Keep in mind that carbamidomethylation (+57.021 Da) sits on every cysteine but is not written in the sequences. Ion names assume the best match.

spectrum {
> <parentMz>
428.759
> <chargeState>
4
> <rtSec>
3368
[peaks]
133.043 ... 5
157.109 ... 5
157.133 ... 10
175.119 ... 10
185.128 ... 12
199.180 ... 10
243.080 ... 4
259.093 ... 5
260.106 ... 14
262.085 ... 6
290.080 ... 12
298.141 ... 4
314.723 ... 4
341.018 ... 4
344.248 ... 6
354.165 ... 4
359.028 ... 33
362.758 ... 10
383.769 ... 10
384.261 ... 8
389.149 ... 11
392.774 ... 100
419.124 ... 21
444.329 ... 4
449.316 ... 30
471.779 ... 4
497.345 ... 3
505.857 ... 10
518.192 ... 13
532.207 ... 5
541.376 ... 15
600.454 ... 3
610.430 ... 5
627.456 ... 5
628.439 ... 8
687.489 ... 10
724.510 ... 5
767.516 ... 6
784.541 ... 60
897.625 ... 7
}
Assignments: 175.119: y1, 444.329: y3, 600.454: y4, 687.489: y5, 344.248: y5++, 784.541: y6, 392.774: y6++, 897.625: y7, 449.316: y7++, 505.857: y8++, 541.376: y9++, 260.106: b2, 389.149: b3, 518.192: b4, 157.109: y1-H2O, 767.516: y6-NH3, 383.769: y6-H2O++, 384.261: y6-NH3++, 497.345: y8-NH3++, 157.133: internal-IA-CO, 185.128: internal-IA, 259.093: internal-EE, 262.085: internal-CE-CO, 290.080: internal-CE, 419.124: internal-CEE, 532.207: internal-CEEI, 610.430: internal-PSK[Dimethyl]K[Dimethyl]L, 133.043: imm C(cam)
Peptide candidates:
1. VCEEIAIIPSK[Dimethyl]K[Dimethyl]LR: strong
Molecular formula: C77H138N20O21S | Explained intensity: 81% | Cleavages seen: 11 of 13 | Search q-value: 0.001 | Species: Mus musculus | Precursor neutral mass: 1711.007 Da

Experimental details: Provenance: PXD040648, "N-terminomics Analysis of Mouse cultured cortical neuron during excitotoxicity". The sample material stems from Mus musculus. The sample: strain: C57BL/6; material: primary cortical neurons (embryonic, 7 days in vitro); medium: neurobasal medium with B27; extract: N-terminal peptide enrichment (TAILS); fraction: fraction 2. The proteins had been digested by trypsin. Instrument: LTQ Orbitrap, HCD.